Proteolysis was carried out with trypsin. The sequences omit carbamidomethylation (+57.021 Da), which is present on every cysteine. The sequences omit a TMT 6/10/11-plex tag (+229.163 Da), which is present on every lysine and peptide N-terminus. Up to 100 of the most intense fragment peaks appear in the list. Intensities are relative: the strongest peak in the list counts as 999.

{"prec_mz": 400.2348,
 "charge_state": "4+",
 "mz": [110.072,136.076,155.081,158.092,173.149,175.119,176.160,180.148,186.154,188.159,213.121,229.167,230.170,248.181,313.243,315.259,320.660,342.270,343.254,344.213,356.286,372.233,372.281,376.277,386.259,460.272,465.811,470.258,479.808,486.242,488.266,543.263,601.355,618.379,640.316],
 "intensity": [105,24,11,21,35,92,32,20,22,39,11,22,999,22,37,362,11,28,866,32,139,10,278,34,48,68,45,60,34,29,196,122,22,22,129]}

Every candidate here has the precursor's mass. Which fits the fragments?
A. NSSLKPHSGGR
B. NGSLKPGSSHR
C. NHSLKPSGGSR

Answer: B
Matched b and y fragment ions: 2 for A, 9 for B and 2 for C.

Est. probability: 99%
Peak annotations:
whole tag: 230.170
b3: 488.266
y6: 640.316
y5: 543.263
Imm-H: 110.072
y1: 175.119
a3: 460.272
b3-18: 470.258
b5^2+: 479.808
b1: 344.213
y4: 486.242
b4: 601.355
y1-17: 158.092
y6^2+: 320.660